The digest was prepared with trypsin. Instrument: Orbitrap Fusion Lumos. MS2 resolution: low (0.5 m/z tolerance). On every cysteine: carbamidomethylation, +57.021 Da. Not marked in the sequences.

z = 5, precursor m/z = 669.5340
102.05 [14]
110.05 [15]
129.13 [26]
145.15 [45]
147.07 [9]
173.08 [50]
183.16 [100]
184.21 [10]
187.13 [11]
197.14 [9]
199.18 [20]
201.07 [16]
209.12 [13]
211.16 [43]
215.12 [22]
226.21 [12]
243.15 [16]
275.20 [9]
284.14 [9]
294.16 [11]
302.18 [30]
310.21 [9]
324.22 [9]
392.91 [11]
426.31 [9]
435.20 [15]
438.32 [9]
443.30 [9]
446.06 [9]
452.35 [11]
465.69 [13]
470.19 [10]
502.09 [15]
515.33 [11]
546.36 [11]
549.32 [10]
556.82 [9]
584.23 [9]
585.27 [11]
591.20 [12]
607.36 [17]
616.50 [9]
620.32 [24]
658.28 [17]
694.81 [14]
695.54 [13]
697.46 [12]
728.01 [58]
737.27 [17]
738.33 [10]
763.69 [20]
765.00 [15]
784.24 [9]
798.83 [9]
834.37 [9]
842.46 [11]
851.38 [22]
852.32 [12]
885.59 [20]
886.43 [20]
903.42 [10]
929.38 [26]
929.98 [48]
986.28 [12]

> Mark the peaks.
147.07 = y1 | 275.20 = y2 | 435.20 = y3 | 549.32 = y4 | 737.27 = y6 | 851.38 = y7 | 426.31 = y7^2 | 694.81 = y12^2 | 886.43 = y16^2 | 986.28 = y18^2 | 728.01 = y20^3 | 173.08 = b2 | 302.18 = b3 | 834.37 = y7-NH3 | 284.14 = b3-H2O | 903.42 = b10-H2O | 145.15 = a2 | 798.83 = y14^2 or b24^3 | 842.46 = y15^2 or y23^3 | 929.38 = y17^2 or y26^3 | 110.05 = imm. H | 738.33 = y6 M+1 | 852.32 = y7 M+1

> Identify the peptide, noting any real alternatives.
TAELSGSSSTLEPIISSSAHHVTTVNSTNCKK [99%]

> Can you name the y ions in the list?
y1, y2, y3, y4, y6, y7, y12, y16, y18 and y20.